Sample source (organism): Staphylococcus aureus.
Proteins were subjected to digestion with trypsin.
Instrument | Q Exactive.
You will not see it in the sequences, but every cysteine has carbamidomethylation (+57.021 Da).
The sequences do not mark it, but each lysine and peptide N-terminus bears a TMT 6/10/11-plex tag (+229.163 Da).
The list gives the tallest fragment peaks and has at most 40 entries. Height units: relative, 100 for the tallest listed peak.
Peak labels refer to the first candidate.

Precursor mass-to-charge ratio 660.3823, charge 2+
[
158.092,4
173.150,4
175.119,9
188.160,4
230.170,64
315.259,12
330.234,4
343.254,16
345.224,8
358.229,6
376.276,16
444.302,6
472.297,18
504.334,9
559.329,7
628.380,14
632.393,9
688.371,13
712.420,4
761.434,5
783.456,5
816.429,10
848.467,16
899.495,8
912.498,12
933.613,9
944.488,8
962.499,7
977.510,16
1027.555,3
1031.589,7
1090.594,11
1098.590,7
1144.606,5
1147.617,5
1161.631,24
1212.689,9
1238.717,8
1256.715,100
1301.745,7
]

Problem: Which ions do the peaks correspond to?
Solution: 376.276 = y1 +K | 504.334 = y2 +Q | 632.393 = y3 +Q | 761.434 = y4 +E | 848.467 = y5 +S | 977.510 = y6 +E | 343.254 = b1 +L | 472.297 = b2 +E | 559.329 = b3 +S | 688.371 = b4 +E | 816.429 = b5 +Q | 944.488 = b6 +Q | 315.259 = a1 | 444.302 = a2 | 230.170 = intact tag

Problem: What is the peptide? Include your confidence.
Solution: LESEQQK
How sure: 99%
Other contenders: n/a